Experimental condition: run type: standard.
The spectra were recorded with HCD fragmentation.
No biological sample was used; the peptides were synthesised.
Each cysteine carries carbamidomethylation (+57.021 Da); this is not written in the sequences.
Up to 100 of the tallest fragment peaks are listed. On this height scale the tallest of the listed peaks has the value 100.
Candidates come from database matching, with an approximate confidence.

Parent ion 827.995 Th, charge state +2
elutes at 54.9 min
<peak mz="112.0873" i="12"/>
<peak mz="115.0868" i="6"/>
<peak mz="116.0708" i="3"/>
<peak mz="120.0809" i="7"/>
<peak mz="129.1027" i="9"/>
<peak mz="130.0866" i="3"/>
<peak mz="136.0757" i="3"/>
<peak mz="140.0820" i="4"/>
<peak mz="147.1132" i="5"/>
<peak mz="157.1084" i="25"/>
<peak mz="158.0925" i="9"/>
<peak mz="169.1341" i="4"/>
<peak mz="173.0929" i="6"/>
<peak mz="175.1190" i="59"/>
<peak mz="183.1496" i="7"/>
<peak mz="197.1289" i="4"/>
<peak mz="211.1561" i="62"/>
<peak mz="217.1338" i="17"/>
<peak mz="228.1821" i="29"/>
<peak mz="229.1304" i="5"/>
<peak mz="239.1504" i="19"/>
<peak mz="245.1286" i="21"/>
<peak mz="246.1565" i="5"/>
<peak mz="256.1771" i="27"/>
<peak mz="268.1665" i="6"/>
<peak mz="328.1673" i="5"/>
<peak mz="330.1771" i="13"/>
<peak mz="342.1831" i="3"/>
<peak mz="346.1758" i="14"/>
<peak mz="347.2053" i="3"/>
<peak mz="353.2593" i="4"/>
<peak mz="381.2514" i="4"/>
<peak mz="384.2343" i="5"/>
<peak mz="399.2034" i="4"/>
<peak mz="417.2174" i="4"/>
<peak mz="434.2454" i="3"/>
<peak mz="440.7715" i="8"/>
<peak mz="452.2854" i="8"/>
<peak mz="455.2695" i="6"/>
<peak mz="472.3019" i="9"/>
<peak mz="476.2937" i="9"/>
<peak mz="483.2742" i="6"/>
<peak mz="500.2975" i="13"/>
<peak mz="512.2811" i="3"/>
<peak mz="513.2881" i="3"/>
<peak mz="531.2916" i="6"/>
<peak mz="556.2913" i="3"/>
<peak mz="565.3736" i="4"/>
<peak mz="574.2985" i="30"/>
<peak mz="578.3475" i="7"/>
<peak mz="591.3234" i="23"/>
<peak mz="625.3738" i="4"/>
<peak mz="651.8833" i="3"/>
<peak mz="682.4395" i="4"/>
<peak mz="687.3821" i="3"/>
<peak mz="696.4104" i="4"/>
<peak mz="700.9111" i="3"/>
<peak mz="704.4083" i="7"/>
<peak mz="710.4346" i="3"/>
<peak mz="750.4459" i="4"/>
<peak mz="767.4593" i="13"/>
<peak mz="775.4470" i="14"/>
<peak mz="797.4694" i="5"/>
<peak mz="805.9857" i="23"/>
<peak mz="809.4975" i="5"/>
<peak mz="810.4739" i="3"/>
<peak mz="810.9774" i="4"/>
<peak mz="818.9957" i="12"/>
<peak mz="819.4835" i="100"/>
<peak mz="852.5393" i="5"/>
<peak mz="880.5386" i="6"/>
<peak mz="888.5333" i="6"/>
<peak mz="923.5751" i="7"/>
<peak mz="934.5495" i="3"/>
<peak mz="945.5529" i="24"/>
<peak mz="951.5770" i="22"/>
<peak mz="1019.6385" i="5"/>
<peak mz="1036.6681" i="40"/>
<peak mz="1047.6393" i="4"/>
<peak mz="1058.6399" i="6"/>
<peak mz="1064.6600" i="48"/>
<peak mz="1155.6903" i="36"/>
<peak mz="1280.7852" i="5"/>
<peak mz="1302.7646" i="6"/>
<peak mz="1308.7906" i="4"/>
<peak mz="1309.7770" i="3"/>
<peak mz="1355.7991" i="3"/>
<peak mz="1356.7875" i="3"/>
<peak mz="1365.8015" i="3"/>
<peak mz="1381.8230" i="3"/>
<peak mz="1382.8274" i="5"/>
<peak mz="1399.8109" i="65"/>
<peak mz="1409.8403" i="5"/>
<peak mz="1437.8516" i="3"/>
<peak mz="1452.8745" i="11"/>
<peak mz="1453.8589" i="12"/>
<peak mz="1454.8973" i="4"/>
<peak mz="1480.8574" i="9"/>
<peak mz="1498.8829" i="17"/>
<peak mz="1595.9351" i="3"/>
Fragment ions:
175.1190: y1+ +R
246.1565: y2+ +A
347.2053: y3+ +T
591.3234: y5+ +PF
704.4083: y6+ +I
775.4470: y7+ +A
888.5333: y8+ +I
945.5529: y9+ +G
1058.6399: y10+ +I
1155.6903: y11+ +P
578.3475: y11++
1302.7646: y12+ +F
651.8833: y12++
1399.8109: y13+ +P
1498.8829: y14+ +V
256.1771: b2+ +RV
500.2975: b4+ +PF
710.4346: b6+ +PI
767.4593: b7+ +G
384.2343: b7++
880.5386: b8+ +I
440.7715: b8++
951.5770: b9+ +A
476.2937: b9++
1064.6600: b10+ +I
1308.7906: b12+ +PF
1409.8403: b13+ +T
1480.8574: b14+ +A
157.1084: y1-H2O+
158.0925: y1-NH3+
229.1304: y2-NH3+
330.1771: y3-NH3+
574.2985: y5-NH3+
687.3821: y6-NH3+
239.1504: b2-NH3+
483.2742: b4-NH3+
934.5495: b9-NH3+
1047.6393: b10-NH3+
696.4104: b13-H2O++
228.1821: a2+
472.3019: a4+
682.4395: a6+
1036.6681: a10+
1280.7852: a12+
1452.8745: a14+
818.9957: p-H2O++
819.4835: p-NH3++
169.1341: internal VP-CO
173.0929: internal TA
197.1289: internal VP
217.1338: internal PF-CO
245.1286: internal PF
268.1665: internal PIG
328.1673: internal PFT-H2O
342.1831: internal PFP
346.1758: internal PFT
381.2514: internal PIGI
452.2854: internal PIGIA
455.2695: internal PFPI
565.3736: internal PIGIAI
625.3738: internal PFPIGI
112.0873: imm(R-NH3)
120.0809: imm(F)
Rank 1: RVPFPIGIAIPFTAR (confidence 99%)
Matched intensity: 79%; Order taken from the database: P11-F12